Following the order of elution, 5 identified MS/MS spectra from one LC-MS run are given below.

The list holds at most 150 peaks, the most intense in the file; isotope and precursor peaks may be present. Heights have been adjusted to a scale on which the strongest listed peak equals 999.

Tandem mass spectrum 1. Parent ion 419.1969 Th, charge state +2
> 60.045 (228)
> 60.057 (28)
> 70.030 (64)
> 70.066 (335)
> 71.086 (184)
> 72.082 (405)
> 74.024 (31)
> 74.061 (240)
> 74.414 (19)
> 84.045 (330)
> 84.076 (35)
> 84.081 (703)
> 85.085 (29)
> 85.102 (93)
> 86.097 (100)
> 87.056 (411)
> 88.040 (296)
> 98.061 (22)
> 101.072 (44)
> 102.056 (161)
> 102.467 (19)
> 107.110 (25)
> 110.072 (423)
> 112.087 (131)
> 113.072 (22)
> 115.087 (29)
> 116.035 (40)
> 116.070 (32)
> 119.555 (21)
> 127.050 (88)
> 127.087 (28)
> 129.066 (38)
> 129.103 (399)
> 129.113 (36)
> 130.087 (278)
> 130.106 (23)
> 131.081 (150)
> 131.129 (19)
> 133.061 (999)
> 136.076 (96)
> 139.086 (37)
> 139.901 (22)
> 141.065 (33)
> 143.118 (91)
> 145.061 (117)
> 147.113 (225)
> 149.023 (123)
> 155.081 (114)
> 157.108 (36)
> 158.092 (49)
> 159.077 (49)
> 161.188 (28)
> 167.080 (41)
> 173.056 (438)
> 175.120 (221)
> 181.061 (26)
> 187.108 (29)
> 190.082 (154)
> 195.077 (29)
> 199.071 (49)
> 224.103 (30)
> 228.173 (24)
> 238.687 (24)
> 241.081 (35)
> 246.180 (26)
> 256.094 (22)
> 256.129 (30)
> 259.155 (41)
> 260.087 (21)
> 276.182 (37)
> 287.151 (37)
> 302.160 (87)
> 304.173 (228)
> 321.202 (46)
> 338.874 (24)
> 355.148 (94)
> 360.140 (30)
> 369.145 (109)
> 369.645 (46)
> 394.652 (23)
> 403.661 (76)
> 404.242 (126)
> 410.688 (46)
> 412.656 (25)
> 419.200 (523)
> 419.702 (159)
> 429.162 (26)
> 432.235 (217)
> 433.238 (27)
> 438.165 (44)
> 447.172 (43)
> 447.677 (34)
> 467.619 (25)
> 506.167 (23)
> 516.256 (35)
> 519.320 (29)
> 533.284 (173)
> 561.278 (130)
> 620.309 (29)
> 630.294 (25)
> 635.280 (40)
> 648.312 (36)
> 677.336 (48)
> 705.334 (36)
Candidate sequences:
* RFQESGN, 95%
Peak assignments: 133.061 (y1) | 190.082 (y2) | 304.173 (b2) | 432.235 (b3) | 561.278 (b4) | 648.312 (b5) | 705.334 (b6) | 116.035 (y1-NH3) | 173.056 (y2-NH3) | 260.087 (y3-NH3) | 287.151 (b2-NH3) | 630.294 (b5-H2O) | 129.113 (a1) | 276.182 (a2) | 404.242 (a3) | 533.284 (a4) | 677.336 (a6) | 410.688 (precursor-NH3++) | 419.200 (precursor++) | 60.045 (immonium S) | 84.045 (immonium E-H2O) | 87.056 (immonium N) | 101.072 (immonium Q) | 102.056 (immonium E) | 112.087 (immonium R-NH3) | 419.702 (precursor++ 13C) | 433.238 (b3 13C)

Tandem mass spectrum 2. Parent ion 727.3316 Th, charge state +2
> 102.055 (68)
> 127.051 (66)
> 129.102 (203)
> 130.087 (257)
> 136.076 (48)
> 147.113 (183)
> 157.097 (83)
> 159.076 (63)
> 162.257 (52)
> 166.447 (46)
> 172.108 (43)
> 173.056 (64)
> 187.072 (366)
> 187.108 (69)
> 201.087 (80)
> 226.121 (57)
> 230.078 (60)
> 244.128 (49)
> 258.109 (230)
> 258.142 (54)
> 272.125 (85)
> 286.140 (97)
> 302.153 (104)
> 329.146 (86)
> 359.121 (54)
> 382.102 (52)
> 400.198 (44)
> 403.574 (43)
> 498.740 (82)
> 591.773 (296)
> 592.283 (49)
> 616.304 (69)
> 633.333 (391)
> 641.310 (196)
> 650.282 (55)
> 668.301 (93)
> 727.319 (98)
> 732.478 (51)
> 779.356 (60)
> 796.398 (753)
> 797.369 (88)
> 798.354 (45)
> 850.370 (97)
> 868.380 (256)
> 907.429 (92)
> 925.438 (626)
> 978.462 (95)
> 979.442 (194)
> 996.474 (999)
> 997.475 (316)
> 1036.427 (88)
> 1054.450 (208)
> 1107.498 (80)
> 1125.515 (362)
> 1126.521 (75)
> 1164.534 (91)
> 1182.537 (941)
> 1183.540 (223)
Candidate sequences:
* GDVGEAEYGRGSEK, 99%
Peak assignments: 147.113 (y1) | 633.333 (y6) | 796.398 (y7) | 925.438 (y8) | 996.474 (y9) | 498.740 (y9++) | 1125.515 (y10) | 1182.537 (y11) | 591.773 (y11++) | 641.310 (y12++) | 173.056 (b2) | 272.125 (b3) | 329.146 (b4) | 129.102 (y1-H2O) | 130.087 (y1-NH3) | 258.142 (y2-H2O) | 616.304 (y6-NH3) | 907.429 (y8-H2O) | 978.462 (y9-H2O) | 979.442 (y9-NH3) | 1107.498 (y10-H2O) | 1164.534 (y11-H2O) | 244.128 (a3) | 157.097 (internal VG) | 159.076 (internal GE-CO) | 187.072 (internal GE) | 201.087 (internal EA) | 258.109 (internal GEA) | 286.140 (internal VGE) | 102.055 (immonium E) | 136.076 (immonium Y) | 997.475 (y9 13C) | 1126.521 (y10 13C) | 1183.540 (y11 13C)

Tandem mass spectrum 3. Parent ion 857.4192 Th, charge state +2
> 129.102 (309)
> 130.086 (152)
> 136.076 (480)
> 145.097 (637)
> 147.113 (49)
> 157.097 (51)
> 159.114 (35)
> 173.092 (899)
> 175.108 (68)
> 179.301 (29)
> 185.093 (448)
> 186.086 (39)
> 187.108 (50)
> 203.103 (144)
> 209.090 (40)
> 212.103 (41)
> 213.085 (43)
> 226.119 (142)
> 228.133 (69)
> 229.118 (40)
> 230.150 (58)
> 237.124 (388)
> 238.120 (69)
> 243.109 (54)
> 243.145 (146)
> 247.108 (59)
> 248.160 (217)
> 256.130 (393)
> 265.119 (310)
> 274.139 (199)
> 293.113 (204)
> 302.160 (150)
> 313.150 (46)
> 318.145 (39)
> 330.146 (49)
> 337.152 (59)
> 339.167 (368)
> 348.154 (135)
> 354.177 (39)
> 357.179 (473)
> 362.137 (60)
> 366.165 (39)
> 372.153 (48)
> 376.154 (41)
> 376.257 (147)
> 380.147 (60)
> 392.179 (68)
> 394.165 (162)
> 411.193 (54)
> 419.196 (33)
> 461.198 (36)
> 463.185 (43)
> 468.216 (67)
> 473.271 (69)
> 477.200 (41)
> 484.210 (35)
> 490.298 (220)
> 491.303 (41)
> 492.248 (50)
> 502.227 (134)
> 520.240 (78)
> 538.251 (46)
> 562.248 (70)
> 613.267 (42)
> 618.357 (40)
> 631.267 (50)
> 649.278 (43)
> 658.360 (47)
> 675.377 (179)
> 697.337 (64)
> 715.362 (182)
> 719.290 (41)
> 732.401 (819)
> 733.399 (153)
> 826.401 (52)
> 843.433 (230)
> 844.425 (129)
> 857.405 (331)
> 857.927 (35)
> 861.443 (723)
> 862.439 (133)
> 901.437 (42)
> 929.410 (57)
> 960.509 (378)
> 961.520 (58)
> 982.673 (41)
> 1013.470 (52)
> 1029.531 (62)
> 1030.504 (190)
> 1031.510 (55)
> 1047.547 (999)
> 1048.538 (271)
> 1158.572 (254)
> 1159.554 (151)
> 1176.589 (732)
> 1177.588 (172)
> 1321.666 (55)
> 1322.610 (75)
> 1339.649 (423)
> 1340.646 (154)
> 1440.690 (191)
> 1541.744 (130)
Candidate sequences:
* TATTYESVEGGQNKTK, 99%
Peak assignments: 147.113 (y1) | 248.160 (y2) | 376.257 (y3) | 490.298 (y4) | 618.357 (y5) | 675.377 (y6) | 732.401 (y7) | 861.443 (y8) | 960.509 (y9) | 1047.547 (y10) | 1176.589 (y11) | 1339.649 (y12) | 1440.690 (y13) | 1541.744 (y14) | 173.092 (b2) | 274.139 (b3) | 538.251 (b5) | 129.102 (y1-H2O) | 130.086 (y1-NH3) | 230.150 (y2-H2O) | 473.271 (y4-NH3) | 843.433 (y8-H2O) | 1029.531 (y10-H2O) | 1158.572 (y11-H2O) | 1159.554 (y11-NH3) | 256.130 (b3-H2O) | 357.179 (b4-H2O) | 520.240 (b5-H2O) | 649.278 (b6-H2O) | 145.097 (a2) | 159.114 (internal SV-CO) | 175.108 (internal TT-CO) | 185.093 (internal TT-H2O) | 186.086 (internal GQ) | 187.108 (internal SV) | 203.103 (internal TT) | 229.118 (internal VE) | 237.124 (internal TY-CO) | 243.109 (internal QN) | 243.145 (internal NK) | 247.108 (internal TY-H2O) | 265.119 (internal TY) | 293.113 (internal YE) | 348.154 (internal TTY-H2O) | 362.137 (internal YES-H2O) | 366.165 (internal TTY) | 372.153 (internal EGGQ) | 380.147 (internal YES) | 136.076 (immonium Y) | 491.303 (y4 13C) | 733.399 (y7 13C) | 862.439 (y8 13C) | 961.520 (y9 13C) | 1177.588 (y11 13C) | 1340.646 (y12 13C)

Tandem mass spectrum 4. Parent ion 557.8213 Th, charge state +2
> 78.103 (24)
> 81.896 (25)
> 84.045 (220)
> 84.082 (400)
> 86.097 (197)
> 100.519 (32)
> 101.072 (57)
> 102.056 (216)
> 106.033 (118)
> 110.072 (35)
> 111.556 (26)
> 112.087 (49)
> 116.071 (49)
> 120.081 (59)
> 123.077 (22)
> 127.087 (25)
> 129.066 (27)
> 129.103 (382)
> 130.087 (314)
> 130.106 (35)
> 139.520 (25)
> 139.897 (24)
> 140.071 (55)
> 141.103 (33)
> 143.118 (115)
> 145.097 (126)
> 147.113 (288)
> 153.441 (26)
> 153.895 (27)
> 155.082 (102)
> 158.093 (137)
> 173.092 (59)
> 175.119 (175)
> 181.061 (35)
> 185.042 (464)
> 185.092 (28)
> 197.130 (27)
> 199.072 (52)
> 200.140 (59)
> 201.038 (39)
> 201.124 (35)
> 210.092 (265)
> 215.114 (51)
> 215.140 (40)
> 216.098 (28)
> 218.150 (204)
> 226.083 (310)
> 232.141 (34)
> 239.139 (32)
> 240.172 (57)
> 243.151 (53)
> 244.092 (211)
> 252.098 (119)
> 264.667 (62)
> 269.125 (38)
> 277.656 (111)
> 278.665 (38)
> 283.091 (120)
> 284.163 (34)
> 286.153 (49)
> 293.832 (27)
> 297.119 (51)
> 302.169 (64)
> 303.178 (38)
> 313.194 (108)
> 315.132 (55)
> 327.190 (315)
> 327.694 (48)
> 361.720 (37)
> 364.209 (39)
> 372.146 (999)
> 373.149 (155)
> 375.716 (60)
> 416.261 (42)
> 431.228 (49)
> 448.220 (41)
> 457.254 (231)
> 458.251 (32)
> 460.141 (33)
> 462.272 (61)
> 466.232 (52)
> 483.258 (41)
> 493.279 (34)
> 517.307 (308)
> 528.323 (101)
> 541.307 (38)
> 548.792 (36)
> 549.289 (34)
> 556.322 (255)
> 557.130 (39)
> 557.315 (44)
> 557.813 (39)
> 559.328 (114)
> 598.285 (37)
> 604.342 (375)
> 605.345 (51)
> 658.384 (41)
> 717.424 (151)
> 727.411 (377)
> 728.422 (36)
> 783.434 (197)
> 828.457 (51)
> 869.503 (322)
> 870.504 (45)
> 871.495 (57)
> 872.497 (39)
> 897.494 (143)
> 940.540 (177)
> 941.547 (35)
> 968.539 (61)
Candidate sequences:
* TAQRVPPFAK, 99%
Peak assignments: 147.113 (y1) | 218.150 (y2) | 462.272 (y4) | 173.092 (b2) | 457.254 (b4) | 278.665 (b5++) | 327.190 (b6++) | 375.716 (b7++) | 897.494 (b8) | 968.539 (b9) | 129.103 (y1-H2O) | 130.087 (y1-NH3) | 200.140 (y2-H2O) | 201.124 (y2-NH3) | 155.082 (b2-H2O) | 145.097 (a2) | 869.503 (a8) | 940.540 (a9) | 84.045 (immonium Q-NH3) | 84.082 (immonium K-NH3) | 101.072 (immonium Q) | 112.087 (immonium R-NH3) | 120.081 (immonium F) | 130.106 (y1-H2O 13C) | 327.694 (b6++ 13C) | 870.504 (a8 13C) | 941.547 (a9 13C)

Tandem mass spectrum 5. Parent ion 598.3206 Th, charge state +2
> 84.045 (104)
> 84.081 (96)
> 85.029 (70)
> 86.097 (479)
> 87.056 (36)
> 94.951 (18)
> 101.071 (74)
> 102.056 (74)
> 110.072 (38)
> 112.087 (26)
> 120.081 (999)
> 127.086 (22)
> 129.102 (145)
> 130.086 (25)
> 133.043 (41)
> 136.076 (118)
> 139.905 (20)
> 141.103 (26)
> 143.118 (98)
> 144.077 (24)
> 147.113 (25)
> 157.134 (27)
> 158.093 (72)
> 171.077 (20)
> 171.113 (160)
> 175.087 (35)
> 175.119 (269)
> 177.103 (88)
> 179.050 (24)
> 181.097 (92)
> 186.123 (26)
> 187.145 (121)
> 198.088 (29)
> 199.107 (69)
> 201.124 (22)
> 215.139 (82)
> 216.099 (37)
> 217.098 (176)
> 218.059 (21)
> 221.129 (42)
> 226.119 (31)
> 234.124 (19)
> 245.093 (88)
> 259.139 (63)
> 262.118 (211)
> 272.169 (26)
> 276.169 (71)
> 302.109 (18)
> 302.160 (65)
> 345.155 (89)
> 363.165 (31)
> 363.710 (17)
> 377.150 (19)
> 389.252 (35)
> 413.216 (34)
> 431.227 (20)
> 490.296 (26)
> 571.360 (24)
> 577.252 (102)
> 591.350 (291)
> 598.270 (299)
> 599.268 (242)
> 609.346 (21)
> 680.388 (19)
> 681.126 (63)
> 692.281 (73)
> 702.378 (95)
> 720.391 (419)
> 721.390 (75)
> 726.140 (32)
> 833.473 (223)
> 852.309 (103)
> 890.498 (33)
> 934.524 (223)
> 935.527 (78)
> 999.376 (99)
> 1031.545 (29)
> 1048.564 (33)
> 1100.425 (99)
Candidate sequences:
* FNTLETTLTR, 99%
Peak assignments: 175.119 (y1) | 276.169 (y2) | 389.252 (y3) | 490.296 (y4) | 591.350 (y5) | 720.391 (y6) | 833.473 (y7) | 934.524 (y8) | 1048.564 (y9) | 262.118 (b2) | 363.165 (b3) | 158.093 (y1-NH3) | 259.139 (y2-NH3) | 702.378 (y6-H2O) | 1031.545 (y9-NH3) | 245.093 (b2-NH3) | 345.155 (b3-H2O) | 234.124 (a2) | 187.145 (internal TL-CO) | 198.088 (internal NT-H2O) | 215.139 (internal TL) | 216.099 (internal NT) | 84.045 (immonium E-H2O) | 86.097 (immonium L/I) | 87.056 (immonium N) | 102.056 (immonium E) | 112.087 (immonium R-NH3) | 120.081 (immonium F) | 721.390 (y6 13C) | 935.527 (y8 13C)

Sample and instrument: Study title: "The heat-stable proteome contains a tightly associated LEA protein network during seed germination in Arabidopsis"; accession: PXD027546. This sample is of Arabidopsis thaliana origin. The study follows Arabidopsis seed germination over 72 hours, from dry seed through 24, 36, 48, 60 and 72 hours after imbibition. It focuses on the heat-stable proteome, including late embryogenesis abundant proteins, alongside primary metabolites. Three biological replicates per time point were used for proteomics. Sample conditions: strain: Col-0; genotype: wild type; extract: heat-stable protein fraction. Protein cleavage by trypsin. The mass spectrometer used was Q Exactive HF, with HCD as the fragmentation method.